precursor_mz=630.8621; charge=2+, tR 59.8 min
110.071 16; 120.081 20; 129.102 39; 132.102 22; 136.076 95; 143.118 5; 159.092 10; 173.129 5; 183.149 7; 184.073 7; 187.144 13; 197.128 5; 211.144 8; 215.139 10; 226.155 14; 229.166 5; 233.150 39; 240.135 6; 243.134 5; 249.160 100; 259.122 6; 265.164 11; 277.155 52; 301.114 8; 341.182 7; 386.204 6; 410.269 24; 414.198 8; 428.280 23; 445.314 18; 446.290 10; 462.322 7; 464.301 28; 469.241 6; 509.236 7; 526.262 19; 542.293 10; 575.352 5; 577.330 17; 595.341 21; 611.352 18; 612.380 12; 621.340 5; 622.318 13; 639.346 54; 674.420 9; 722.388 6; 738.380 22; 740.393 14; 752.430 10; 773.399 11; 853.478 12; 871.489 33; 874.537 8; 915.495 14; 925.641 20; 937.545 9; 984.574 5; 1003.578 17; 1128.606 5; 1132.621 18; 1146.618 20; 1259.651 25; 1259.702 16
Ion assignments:
- 132.102: y1
- 240.135: b2-H2O
- 575.352: y5
- 674.420: y6
- 773.399: b7
- 874.537: y8
- 1003.578: y9
- 1132.621: y10
Candidate sequences:
#1 KEESIVSSLRL	90%
Formula: C54H97N15O19; Bond coverage: 7 of 10; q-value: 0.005; Protein's organism: Homo sapiens; Observed mass: 1259.710 Da

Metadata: The sample analysed here came from Homo sapiens. Sample details: material: lung tumor tissue; clinical group: non-small cell lung carcinoma; extract: MHC class I immunoprecipitation (W6/32), eluted peptides. Protease digestion: not performed. Instrument: orbitrap.